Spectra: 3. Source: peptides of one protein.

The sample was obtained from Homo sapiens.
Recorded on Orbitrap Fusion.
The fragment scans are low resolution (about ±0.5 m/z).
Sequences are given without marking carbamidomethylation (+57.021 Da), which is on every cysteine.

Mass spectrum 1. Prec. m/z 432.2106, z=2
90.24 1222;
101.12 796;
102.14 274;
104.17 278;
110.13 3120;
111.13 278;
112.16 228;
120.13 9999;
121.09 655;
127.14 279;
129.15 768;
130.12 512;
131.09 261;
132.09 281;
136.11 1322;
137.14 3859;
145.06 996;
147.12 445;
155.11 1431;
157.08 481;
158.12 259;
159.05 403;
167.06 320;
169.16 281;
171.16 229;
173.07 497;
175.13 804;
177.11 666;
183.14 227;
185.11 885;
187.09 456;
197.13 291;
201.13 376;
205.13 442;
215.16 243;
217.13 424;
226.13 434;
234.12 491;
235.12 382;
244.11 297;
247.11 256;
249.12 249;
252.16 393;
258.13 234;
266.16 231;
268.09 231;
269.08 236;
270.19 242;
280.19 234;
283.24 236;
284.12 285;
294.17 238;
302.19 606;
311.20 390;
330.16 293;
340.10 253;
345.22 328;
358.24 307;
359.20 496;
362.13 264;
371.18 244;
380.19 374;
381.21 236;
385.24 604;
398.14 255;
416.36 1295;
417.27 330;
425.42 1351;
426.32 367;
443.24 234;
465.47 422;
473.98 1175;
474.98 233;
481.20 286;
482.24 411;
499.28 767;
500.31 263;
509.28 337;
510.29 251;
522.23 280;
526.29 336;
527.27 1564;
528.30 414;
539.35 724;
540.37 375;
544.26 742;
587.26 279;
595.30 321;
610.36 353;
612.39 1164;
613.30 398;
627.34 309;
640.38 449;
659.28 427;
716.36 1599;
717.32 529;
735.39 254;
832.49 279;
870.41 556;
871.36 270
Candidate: FGDQGGFK[+8.0142]
Probability: 99%
Peak labels: 137.14 -> y1-H2O, 716.36 -> y7, 527.27 -> y5-NH3, 155.11 -> y1, 416.36 -> y4, 177.11 -> a2, 717.32 -> y7+i, 359.20 -> y3, 187.09 -> b2-H2O, 205.13 -> b2, 659.28 -> y6, 528.30 -> y5-NH3+i, 417.27 -> y4+i

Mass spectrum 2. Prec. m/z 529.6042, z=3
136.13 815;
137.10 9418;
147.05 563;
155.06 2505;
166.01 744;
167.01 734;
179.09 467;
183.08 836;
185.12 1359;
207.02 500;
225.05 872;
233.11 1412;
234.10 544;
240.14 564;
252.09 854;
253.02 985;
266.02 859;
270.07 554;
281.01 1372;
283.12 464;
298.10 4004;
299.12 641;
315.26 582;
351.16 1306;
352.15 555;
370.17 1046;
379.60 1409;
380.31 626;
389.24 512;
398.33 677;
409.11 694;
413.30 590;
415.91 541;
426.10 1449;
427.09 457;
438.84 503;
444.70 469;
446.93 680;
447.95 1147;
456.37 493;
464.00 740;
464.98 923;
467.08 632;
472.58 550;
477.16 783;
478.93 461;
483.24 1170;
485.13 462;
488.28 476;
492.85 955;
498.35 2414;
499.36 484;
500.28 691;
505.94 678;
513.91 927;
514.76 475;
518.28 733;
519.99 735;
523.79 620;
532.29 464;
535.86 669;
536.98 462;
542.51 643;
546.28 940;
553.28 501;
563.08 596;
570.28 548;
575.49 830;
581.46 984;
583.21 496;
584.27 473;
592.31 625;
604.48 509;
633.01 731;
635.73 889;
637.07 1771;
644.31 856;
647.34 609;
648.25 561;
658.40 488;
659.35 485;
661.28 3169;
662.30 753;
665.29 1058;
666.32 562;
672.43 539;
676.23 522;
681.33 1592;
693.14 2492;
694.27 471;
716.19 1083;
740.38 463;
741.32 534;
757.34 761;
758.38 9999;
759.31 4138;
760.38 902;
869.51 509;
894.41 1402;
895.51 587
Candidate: CHQGPIK[+8.0142]PYQQGR[+10.0083]
Probability: 99%
Peak labels: 758.38 -> y6, 759.31 -> y6+i, 298.10 -> b2, 661.28 -> y5, 498.35 -> y4, 426.10 -> b3, 379.60 -> y6^2, 894.41 -> y7, 185.12 -> y1, 483.24 -> b4, 447.95 -> y7^2, 370.17 -> y3, 581.46 -> y10^2, 644.31 -> y5-NH3, 136.13 -> imm. Y, 662.30 -> y5+i, 409.11 -> b3-NH3, 895.51 -> y7+i, 270.07 -> a2, 499.36 -> y4+i, 427.09 -> b3+i

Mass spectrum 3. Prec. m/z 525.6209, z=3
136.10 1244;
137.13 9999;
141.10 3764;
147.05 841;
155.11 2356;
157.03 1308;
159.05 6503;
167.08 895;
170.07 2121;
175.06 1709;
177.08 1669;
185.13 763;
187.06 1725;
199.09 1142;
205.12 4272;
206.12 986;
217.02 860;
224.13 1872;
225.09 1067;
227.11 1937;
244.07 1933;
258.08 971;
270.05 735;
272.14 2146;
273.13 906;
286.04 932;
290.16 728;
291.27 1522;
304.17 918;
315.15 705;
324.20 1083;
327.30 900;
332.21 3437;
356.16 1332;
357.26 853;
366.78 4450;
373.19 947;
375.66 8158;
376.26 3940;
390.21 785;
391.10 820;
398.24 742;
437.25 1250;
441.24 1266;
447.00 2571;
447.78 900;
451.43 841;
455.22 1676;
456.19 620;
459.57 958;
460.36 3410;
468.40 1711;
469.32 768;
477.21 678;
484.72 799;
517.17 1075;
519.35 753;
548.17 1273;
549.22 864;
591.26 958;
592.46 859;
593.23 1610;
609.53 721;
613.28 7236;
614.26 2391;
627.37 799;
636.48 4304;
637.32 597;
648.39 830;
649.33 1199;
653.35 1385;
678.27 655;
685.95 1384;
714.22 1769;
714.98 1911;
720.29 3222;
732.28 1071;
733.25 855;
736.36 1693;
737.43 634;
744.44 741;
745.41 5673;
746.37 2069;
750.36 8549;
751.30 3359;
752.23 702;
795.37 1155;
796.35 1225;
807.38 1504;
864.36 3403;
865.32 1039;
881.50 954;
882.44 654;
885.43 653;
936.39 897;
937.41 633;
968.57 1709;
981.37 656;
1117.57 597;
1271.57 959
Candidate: FGVSSESK[+8.0142]PEEVK[+8.0142]K[+8.0142]
Probability: 99%
Peak labels: 137.13 -> y1-H2O, 745.41 -> y6, 366.78 -> y9^3, 636.48 -> y11^2, 205.12 -> b2, 155.11 -> y1, 746.37 -> y6+i, 187.06 -> b2-H2O, 968.57 -> y8, 177.08 -> a2, 593.23 -> b11^2 or y10^2, 291.27 -> y2, 685.95 -> y12^2, 441.24 -> y7^2, 1271.57 -> y11, 881.50 -> y7, 304.17 -> b3, 648.39 -> y5, 391.10 -> b4, 484.72 -> y8^2, 627.37 -> y11-H2O^2, 390.21 -> y3, 519.35 -> y4, 882.44 -> y7+i

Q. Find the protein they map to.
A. Nuclear pore complex protein Nup153 (NUP153, P49790).

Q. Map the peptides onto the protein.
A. CHQGPIKPYQQGR (21-33), FGDQGGFK (926-933), FGVSSESKPEEVKK (961-974).

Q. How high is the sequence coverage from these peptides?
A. 35 of 1475 residues covered (2%).